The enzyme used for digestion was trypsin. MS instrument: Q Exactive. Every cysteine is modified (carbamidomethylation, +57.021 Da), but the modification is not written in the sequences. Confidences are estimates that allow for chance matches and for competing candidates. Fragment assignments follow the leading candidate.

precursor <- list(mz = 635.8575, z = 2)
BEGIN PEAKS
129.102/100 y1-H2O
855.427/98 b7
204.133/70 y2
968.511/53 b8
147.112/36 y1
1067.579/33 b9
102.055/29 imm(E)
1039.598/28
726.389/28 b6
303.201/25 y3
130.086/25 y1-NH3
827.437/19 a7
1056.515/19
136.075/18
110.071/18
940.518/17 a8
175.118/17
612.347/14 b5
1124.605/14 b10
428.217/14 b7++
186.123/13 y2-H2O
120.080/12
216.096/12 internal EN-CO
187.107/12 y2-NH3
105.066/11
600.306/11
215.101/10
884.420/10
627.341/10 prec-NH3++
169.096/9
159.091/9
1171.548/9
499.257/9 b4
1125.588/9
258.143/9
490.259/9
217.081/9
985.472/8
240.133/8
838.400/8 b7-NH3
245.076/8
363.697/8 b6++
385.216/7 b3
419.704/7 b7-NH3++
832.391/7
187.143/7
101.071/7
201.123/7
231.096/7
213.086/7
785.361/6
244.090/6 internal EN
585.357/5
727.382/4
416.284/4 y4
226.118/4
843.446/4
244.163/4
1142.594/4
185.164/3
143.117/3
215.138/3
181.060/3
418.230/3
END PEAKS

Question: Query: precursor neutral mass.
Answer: Taking the proton mass 1.00728 off the m/z and then multiplying by 2 gives 1269.700 Da.

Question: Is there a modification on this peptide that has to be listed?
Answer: No, there is none to report.

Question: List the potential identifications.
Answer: RVENLNELVGK
Chance of being right: 99%
Not ruled out: none